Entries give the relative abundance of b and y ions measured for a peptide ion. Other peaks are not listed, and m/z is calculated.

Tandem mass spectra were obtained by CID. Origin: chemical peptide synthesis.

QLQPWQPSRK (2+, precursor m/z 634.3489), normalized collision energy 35
[242.150 7] [b2]
[303.214 3] [y2]
[308.182 1] [y5^2]
[370.208 24] [b3]
[390.246 3] [y3]
[401.222 3] [y6^2]
[449.748 11] [y7^2]
[467.261 1] [b4]
[487.299 62] [y4]
[513.778 8] [y8^2]
[561.296 31] [b9^2]
[570.320 19] [y9^2]
[615.357 22] [y5]
[653.341 4] [b5]
[781.399 12] [b6]
[801.437 4] [y6]
[878.452 3] [b7]
[898.489 100] [y7]
[965.484 1] [b8]
[1026.548 19] [y8]
[1121.585 6] [b9]
[1139.632 2] [y9]

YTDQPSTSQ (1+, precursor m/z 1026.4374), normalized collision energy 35
[335.156 1] [y3]
[380.145 1] [b3]
[422.188 1] [y4]
[508.204 8] [b4]
[519.241 100] [y5]
[605.257 4] [b5]
[647.299 8] [y6]
[692.289 7] [b6]
[762.326 5] [y7]
[793.336 21] [b7]
[863.374 5] [y8]
[880.368 31] [b8]

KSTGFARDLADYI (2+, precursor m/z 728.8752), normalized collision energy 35
[216.134 1] [b2]
[295.165 4] [y2]
[317.182 1] [b3]
[374.203 1] [b4]
[410.192 1] [y3]
[432.222 2] [b8^2]
[433.224 1] [y7^2]
[481.229 1] [y4]
[488.764 2] [b9^2]
[521.272 1] [b5]
[524.283 9] [b10^2]
[542.277 1] [y9^2]
[581.796 100] [b11^2]
[592.309 2] [b6]
[594.313 3] [y5]
[621.312 1] [y11^2]
[663.328 45] [b12^2]
[664.828 3] [y12^2]
[709.340 1] [y6]
[748.410 2] [b7]
[863.437 14] [b8]
[865.441 3] [y7]
[936.479 5] [y8]
[976.521 5] [b9]
[1047.558 6] [b10]
[1083.547 2] [y9]
[1140.568 5] [y10]
[1162.585 9] [b11]
[1241.616 7] [y11]
[1325.648 1] [b12]
[1328.648 15] [y12]

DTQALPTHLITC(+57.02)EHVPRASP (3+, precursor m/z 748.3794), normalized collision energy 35
[217.082 1] [b2]
[264.150 1] [y5^2]
[274.140 1] [y3]
[345.140 3] [b3]
[382.214 2] [y7^2]
[416.178 14] [b4]
[430.241 1] [y4]
[526.751 2] [y9^2]
[527.294 17] [y5]
[529.262 6] [b5]
[577.275 2] [y10^2]
[596.322 3] [b11^2]
[626.314 5] [b6]
[626.362 5] [y6]
[676.337 4] [b12^2]
[690.359 9] [y12^2]
[727.362 3] [b7]
[740.859 4] [b13^2]
[758.888 3] [y13^2]
[763.421 3] [y7]
[809.388 8] [b14^2]
[809.412 8] [y14^2]
[857.938 100] [y15^2]
[858.922 11] [b15^2]
[864.421 2] [b8]
[892.464 2] [y8]
[907.449 1] [b16^2]
[914.480 19] [y16^2]
[949.999 23] [y17^2]
[977.505 1] [b9]
[985.499 1] [b17^2]
[1014.028 2] [y18^2]
[1052.494 2] [y9]
[1064.534 3] [b19^2]
[1064.552 3] [y19^2]
[1090.589 2] [b10]
[1153.542 2] [y10]
[1191.637 1] [b11]
[1266.626 2] [y11]
[1351.667 1] [b12]
[1379.710 1] [y12]
[1480.710 1] [b13]
[1617.769 1] [b14]
[1617.817 1] [y14]
[1714.869 1] [y15]

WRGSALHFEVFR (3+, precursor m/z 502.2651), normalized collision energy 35
[172.097 1] [b2^2]
[175.119 5] [y1]
[211.132 6] [y3^2]
[244.124 4] [b4^2]
[322.187 6] [y2]
[336.185 1] [b6^2]
[343.188 4] [b2]
[349.187 3] [y5^2]
[400.209 17] [b3]
[404.714 78] [b7^2]
[417.716 50] [y6^2]
[421.256 18] [y3]
[474.259 28] [y7^2]
[478.248 32] [b8^2]
[487.241 14] [b4]
[509.777 2] [y8^2]
[542.770 16] [b9^2]
[550.298 46] [y4]
[553.293 3] [y9^2]
[558.278 10] [b5]
[581.804 7] [y10^2]
[592.304 17] [b10^2]
[665.838 8] [b11^2]
[671.362 67] [b6]
[697.367 100] [y5]
[808.421 7] [b7]
[834.426 7] [y6]
[947.510 1] [y7]
[955.490 1] [b8]
[1183.601 1] [b10]

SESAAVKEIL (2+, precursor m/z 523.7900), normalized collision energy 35
[217.082 15] [b2]
[245.186 10] [y2]
[301.200 1] [y5^2]
[304.114 4] [b3]
[372.237 3] [y7^2]
[374.229 5] [y3]
[375.151 5] [b4]
[401.701 6] [b8^2]
[415.753 2] [y8^2]
[446.188 19] [b5]
[458.243 100] [b9^2]
[480.274 17] [y9^2]
[502.324 41] [y4]
[545.257 16] [b6]
[601.392 15] [y5]
[672.429 18] [y6]
[673.352 8] [b7]
[743.466 3] [y7]
[802.394 21] [b8]
[830.498 36] [y8]
[915.478 61] [b9]

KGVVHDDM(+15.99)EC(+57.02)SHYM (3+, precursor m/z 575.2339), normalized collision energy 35
[186.124 1] [b2]
[261.163 2] [b5^2]
[269.110 1] [y4^2]
[285.192 1] [b3]
[313.122 15] [y2]
[318.677 3] [b6^2]
[349.125 1] [y5^2]
[376.190 10] [b7^2]
[384.261 4] [b4]
[413.647 1] [y6^2]
[450.181 13] [y3]
[487.164 4] [y7^2]
[521.319 7] [b5]
[537.213 8] [y4]
[544.678 3] [y8^2]
[594.245 4] [b10^2]
[602.191 4] [y9^2]
[636.346 4] [b6]
[637.761 3] [b11^2]
[670.721 16] [y10^2]
[697.243 33] [y5]
[706.290 47] [b12^2]
[720.255 7] [y11^2]
[751.373 3] [b7]
[769.789 4] [y12^2]
[787.822 12] [b13^2]
[798.300 100] [y13^2]
[826.286 9] [y6]
[898.409 1] [b8]
[973.321 6] [y7]
[1027.451 1] [b9]
[1088.348 3] [y8]
[1187.482 1] [b10]
[1203.375 2] [y9]
[1274.514 1] [b11]
[1340.434 1] [y10]
[1411.573 1] [b12]
[1439.502 1] [y11]

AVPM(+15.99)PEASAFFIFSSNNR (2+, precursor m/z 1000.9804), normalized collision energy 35
[289.162 1] [y2]
[403.205 1] [y3]
[415.201 1] [b4]
[490.237 1] [y4]
[512.254 1] [b5]
[566.283 1] [y9^2]
[577.269 2] [y5]
[641.296 1] [b6]
[645.317 1] [y11^2]
[712.333 1] [b7]
[724.337 2] [y6]
[745.357 1] [y13^2]
[793.884 1] [y14^2]
[799.365 1] [b8]
[837.421 1] [y7]
[867.401 1] [y15^2]
[870.403 1] [b9]
[915.928 100] [y16^2]
[965.462 1] [y17^2]
[984.490 3] [y8]
[1017.471 1] [b10]
[1131.558 1] [y9]
[1164.539 1] [b11]
[1202.595 1] [y10]
[1277.623 1] [b12]
[1289.627 1] [y11]
[1360.664 1] [y12]
[1424.692 1] [b13]
[1489.707 1] [y13]
[1511.724 1] [b14]
[1586.760 4] [y14]
[1598.756 1] [b15]
[1712.799 1] [b16]
[1733.795 1] [y15]
[1826.842 1] [b17]
[1830.848 1] [y16]

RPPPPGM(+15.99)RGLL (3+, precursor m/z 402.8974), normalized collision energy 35
[132.102 1] [y1]
[176.111 2] [b3^2]
[224.637 3] [b4^2]
[245.186 1] [y2]
[254.161 34] [b2]
[273.163 1] [b5^2]
[301.674 1] [b6^2]
[303.176 1] [y5^2]
[331.686 1] [y6^2]
[351.214 1] [b3]
[380.213 1] [y7^2]
[428.739 1] [y8^2]
[448.267 1] [b4]
[453.242 1] [b8^2]
[458.309 1] [y4]
[477.266 100] [y9^2]
[481.753 1] [b9^2]
[525.792 1] [y10^2]
[538.295 11] [b10^2]
[545.319 1] [b5]
[602.341 1] [b6]
[605.344 1] [y5]
[662.365 2] [y6]
[749.376 1] [b7]
[759.418 3] [y7]
[856.471 1] [y8]
[953.524 1] [y9]

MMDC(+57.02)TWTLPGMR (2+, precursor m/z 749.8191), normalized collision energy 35
[263.088 1] [b2]
[306.159 1] [y2]
[363.181 2] [y3]
[378.115 4] [b3]
[460.234 100] [y4]
[481.250 1] [y8^2]
[538.146 3] [b4]
[561.265 3] [y9^2]
[573.318 24] [y5]
[639.194 6] [b5]
[674.365 32] [y6]
[684.299 6] [y11^2]
[825.273 11] [b6]
[860.445 19] [y7]
[926.320 8] [b7]
[961.492 11] [y8]
[1039.405 35] [b8]
[1121.523 5] [y9]
[1136.457 2] [b9]
[1236.550 12] [y10]
[1324.519 5] [b11]
[1367.590 2] [y11]

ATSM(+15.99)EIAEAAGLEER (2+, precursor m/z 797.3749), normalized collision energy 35
[260.124 1] [b3]
[304.162 10] [y2]
[373.196 1] [y7^2]
[407.159 1] [b4]
[433.204 37] [y3]
[437.717 1] [y8^2]
[473.235 1] [y9^2]
[536.202 5] [b5]
[546.288 13] [y4]
[594.299 1] [y11^2]
[603.310 100] [y5]
[649.286 19] [b6]
[667.816 3] [y12^2]
[674.347 60] [y6]
[711.332 15] [y13^2]
[720.323 15] [b7]
[745.384 52] [y7]
[761.856 1] [y14^2]
[849.366 20] [b8]
[874.427 47] [y8]
[920.403 27] [b9]
[945.464 85] [y9]
[991.440 51] [b10]
[1048.462 10] [b11]
[1058.548 18] [y10]
[1161.546 32] [b12]
[1187.590 9] [y11]
[1290.588 7] [b13]
[1334.626 1] [y12]
[1419.631 4] [b14]
[1421.658 1] [y13]

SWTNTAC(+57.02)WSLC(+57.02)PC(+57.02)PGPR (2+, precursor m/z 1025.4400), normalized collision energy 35
[329.193 1] [y3]
[375.166 1] [b3]
[426.246 15] [y4]
[478.726 1] [y8^2]
[489.209 1] [b4]
[522.242 1] [y9^2]
[586.277 3] [y5]
[590.257 3] [b5]
[615.281 1] [y10^2]
[661.294 4] [b6]
[683.329 100] [y6]
[695.297 2] [y11^2]
[730.815 4] [y12^2]
[781.339 2] [y13^2]
[821.325 5] [b7]
[843.360 96] [y7]
[888.884 17] [y15^2]
[956.444 20] [y8]
[981.924 11] [y16^2]
[1007.404 67] [b8]
[1043.476 51] [y9]
[1094.436 3] [b9]
[1207.520 8] [b10]
[1229.555 27] [y10]
[1367.551 22] [b11]
[1389.586 29] [y11]
[1460.623 14] [y12]
[1464.604 1] [b12]
[1561.671 6] [y13]
[1624.634 9] [b13]
[1675.714 2] [y14]
[1721.687 1] [b14]
[1778.708 2] [b15]

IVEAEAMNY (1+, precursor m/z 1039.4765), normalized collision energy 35
[296.124 1] [y2]
[342.202 3] [b3]
[413.239 6] [b4]
[427.165 5] [y3]
[498.202 6] [y4]
[542.282 20] [b5]
[613.319 63] [b6]
[627.244 13] [y5]
[698.281 12] [y6]
[744.360 100] [b7]
[827.324 13] [y7]
[858.403 86] [b8]
[926.392 1] [y8]